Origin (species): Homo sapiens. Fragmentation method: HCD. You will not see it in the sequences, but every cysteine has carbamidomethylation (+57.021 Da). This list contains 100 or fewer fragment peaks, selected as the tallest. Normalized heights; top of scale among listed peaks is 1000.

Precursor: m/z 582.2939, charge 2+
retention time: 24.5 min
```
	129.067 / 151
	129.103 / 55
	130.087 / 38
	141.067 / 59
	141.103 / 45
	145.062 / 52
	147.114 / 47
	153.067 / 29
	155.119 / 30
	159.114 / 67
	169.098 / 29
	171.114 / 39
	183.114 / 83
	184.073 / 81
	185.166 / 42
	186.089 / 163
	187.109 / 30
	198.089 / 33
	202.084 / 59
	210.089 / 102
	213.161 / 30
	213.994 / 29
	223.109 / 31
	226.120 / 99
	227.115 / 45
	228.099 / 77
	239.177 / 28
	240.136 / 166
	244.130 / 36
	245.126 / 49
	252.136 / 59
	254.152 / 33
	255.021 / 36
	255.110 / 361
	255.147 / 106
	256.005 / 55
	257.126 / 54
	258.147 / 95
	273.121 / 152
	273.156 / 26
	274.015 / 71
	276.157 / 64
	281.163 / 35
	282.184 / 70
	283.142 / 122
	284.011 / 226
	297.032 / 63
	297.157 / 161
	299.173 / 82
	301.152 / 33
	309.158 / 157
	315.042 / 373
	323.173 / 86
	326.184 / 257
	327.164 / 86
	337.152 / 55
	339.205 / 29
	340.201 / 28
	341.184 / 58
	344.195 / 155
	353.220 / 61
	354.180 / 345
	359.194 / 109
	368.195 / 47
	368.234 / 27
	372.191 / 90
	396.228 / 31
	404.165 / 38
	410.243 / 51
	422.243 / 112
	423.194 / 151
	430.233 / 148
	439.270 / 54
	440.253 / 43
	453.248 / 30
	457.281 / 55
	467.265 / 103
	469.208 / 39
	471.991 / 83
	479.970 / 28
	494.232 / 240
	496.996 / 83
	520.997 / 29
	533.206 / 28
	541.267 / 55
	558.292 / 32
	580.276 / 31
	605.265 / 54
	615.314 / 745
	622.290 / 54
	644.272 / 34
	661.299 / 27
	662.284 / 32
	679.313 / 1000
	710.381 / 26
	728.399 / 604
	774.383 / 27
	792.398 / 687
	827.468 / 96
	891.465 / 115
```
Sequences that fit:
1) AGGSVLGQAM[+15.9949]EK (99%)
Molecular formula: C47H82N14O18S | Mass error: +6.9 ppm | Explained intensity: 61% | Protein's organism: Homo sapiens
Peak annotations: 129.067 -> b2 | 129.103 -> y1-H2O | 130.087 -> y1-NH3 | 147.114 -> y1 | 184.073 -> GGS-H2O internal | 186.089 -> b3 | 202.084 -> GGS internal | 226.120 -> GSV-H2O internal | 244.130 -> GSV internal | 245.126 -> a4 | 255.110 -> b4-H2O | 257.126 -> GQA internal | 258.147 -> y2-H2O | 273.121 -> b4 | 276.157 -> y2 | 299.173 -> LGQ internal | 301.152 -> GGSV internal | 344.195 -> a5 | 354.180 -> b5-H2O | 359.194 -> y3-CH4SO | 372.191 -> b5 | 404.165 -> GQAM[+15.9949] internal | 423.194 -> y3 | 430.233 -> y4-CH4SO | 467.265 -> b6-H2O | 494.232 -> y4 | 558.292 -> y5-CH4SO | 605.265 -> y5-NH3 | 615.314 -> y6-CH4SO | 622.290 -> y5 | 661.299 -> y6-H2O | 662.284 -> y6-NH3 | 679.313 -> y6 | 728.399 -> y7-CH4SO | 774.383 -> y7-H2O | 792.398 -> y7 | 827.468 -> y8-CH4SO | 891.465 -> y8